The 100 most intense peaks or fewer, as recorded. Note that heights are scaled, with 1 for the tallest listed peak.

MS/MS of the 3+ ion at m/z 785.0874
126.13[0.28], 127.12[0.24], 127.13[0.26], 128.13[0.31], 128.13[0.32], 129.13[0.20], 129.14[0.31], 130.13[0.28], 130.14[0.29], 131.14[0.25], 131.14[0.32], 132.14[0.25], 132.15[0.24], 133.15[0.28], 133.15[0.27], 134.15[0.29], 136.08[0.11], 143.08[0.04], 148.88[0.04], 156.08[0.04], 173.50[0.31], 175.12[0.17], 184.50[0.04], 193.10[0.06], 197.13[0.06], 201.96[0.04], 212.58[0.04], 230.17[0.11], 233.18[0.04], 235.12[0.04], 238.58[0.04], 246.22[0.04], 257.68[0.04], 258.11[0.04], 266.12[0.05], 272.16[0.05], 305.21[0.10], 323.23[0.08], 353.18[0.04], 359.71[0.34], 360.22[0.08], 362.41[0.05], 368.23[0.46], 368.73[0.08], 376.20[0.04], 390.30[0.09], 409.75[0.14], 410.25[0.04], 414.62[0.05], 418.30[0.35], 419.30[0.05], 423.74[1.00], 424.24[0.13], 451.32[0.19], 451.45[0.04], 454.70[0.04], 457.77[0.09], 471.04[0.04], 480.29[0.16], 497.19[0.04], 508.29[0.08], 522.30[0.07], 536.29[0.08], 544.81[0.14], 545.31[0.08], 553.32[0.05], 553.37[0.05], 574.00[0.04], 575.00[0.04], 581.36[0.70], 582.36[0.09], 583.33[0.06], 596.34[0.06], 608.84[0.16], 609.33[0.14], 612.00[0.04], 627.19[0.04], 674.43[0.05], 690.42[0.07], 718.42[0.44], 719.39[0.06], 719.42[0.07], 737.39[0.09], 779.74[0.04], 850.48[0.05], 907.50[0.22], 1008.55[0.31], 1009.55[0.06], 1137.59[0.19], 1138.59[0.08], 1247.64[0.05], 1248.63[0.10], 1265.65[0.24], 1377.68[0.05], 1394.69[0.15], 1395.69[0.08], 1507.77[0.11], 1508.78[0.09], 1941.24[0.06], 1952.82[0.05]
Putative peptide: [TMTpro]-LYHQLEQETGIQTGYLR
Estimated confidence: near certain, 99%
Modified residues: a TMTpro tag on the N-terminus
Chemical formula: C99[13C]7H166N26[15N]2O32
Cleavages seen: 13 of 16
Protein match: Pyruvate dehydrogenase phosphatase regulatory subunit, mitochondrial (Pdpr, A0A8I5ZQQ3)
Organism: Rattus norvegicus
Neutral mass: 2352.240 Da
Residues whose order the peaks leave open: Q12-T13, G14-L16
Fragment ions: tag reporter 126.13, tag reporter 127.12, tag reporter 127.13, tag reporter 128.13, tag reporter 128.13, tag reporter 129.13, tag reporter 129.14, tag reporter 130.13, tag reporter 130.14, tag reporter 131.14, tag reporter 131.14, tag reporter 132.14, tag reporter 132.15, tag reporter 133.15, tag reporter 133.15, tag reporter 134.15, immonium Y 136.08, y1 175.12, internal EQ 258.11, internal HQ 266.12, internal TGI 272.16, intact tag 305.21, b3^2 359.71, b3^2 13C 360.22, a1 390.30, b1 418.30, b1 13C 419.30, b4^2 423.74, b4^2 13C 424.24, b5^2 480.29, y4 508.29, b6-NH3^2 536.29, b6^2 544.81, b6^2 13C 545.31, a2 553.37, b2 581.36, b2 13C 582.36, b7^2 608.84, b7^2 13C 609.33, a3 690.42, b3 718.42, y6-H2O 719.39, b3 13C 719.42, y6 737.39, y7 850.48, y8 907.50, y9 1008.55, y9 13C 1009.55, y10 1137.59, y10 13C 1138.59, y11-H2O 1247.64, y11-NH3 1248.63, y11 1265.65, y12 1394.69, y12 13C 1395.69, y13 1507.77, y13 13C 1508.78

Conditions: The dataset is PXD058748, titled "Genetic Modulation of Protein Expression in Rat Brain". The biological material was derived from Rattus norvegicus. Conditions of this sample: material: whole brain. enzyme=trypsin. The mass spectrometer used was Orbitrap Fusion, with HCD as the fragmentation method.